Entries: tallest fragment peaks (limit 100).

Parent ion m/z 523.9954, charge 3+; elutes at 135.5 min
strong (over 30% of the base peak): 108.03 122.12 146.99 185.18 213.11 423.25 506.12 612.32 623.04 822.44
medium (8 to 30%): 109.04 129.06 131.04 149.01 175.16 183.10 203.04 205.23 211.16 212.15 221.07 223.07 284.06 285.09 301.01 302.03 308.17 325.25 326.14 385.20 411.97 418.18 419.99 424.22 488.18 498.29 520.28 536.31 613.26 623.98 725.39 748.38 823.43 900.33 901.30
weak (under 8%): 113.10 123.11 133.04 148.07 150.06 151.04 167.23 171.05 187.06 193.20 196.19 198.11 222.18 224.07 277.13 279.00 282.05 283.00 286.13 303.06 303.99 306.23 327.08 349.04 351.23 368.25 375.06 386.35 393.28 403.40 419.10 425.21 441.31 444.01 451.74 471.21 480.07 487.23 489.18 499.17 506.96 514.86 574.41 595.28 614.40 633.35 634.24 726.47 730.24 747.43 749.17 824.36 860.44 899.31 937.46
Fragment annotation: 175.16 [y1], 385.20 [y3], 498.29 [y4], 612.32 [y5], 725.39 [y6], 822.44 [y7], 411.97 [y7^2+], 937.46 [y8], 574.41 [y10^2+], 623.04 [y11^2+], 213.11 [b2], 326.14 [b3], 520.28 [b5], 633.35 [b6], 748.38 [b7], 595.28 [y5-NH3], 308.17 [b3-H2O], 185.18 [a2], 423.25 [b4 or b8^2+], 386.35 [y3 iso1], 499.17 [y4 iso1], 613.26 [y5 iso1], 726.47 [y6 iso1], 823.43 [y7 iso1]
Top candidate: LVLPPLDPLNLPLR
Probability correct: 0.99
Theoretical neutral mass: 1568.9654 Da | Precursor mass error: -0.7 ppm | Intensity explained: 44% | Bonds covered: 11 of 13 | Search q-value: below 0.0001 | Protein match: Superkiller complex protein 2 (Skic2, Q6NZR5) | Residues: 7-20 | Taxon: Mus musculus | Observed mass: 1568.964 Da

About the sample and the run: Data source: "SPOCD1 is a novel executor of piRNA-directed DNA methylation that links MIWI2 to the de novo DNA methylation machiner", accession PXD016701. Derived from Mus musculus. Proteins were subjected to digestion with trypsin. Fragmentation was carried out by HCD, with Orbitrap Fusion Lumos as the instrument. The fragment scans are low resolution (about ±0.5 m/z).